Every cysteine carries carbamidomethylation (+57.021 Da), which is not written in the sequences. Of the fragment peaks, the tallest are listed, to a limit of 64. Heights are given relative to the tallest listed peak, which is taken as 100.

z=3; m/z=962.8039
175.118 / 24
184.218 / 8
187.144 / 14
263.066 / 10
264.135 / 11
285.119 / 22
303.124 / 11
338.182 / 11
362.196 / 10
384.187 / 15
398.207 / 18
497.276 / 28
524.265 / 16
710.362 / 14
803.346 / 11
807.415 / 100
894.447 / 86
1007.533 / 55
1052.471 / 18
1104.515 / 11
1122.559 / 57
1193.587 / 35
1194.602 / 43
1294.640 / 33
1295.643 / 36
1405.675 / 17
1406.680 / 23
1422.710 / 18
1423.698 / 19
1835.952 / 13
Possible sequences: {"ISNTVQFM[+15.9949]DPTTLQTADLSPSVYWR": "90%"}
Mass error: -0.2 ppm
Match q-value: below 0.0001
Order not fixed by the main ion series: I1-D9, P10-L13, S21-V22, Y23-W24
Identified fragments: 175.118 (y1+) | 524.265 (y3+) | 710.362 (y5+) | 807.415 (y6+) | 894.447 (y7+) | 1007.533 (y8+) | 1122.559 (y9+) | 1193.587 (y10+) | 1294.640 (y11+) | 1422.710 (y12+) | 1052.471 (b9+) | 1405.675 (y12-NH3+) | 398.207 (b4-H2O+) | 497.276 (b5-H2O+) | 1295.643 (y11+ isotope) | 1406.680 (y12-NH3+ isotope)

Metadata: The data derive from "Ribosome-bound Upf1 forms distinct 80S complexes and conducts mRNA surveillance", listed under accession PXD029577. Biological source: Saccharomyces cerevisiae. Proteolytic enzyme: trypsin.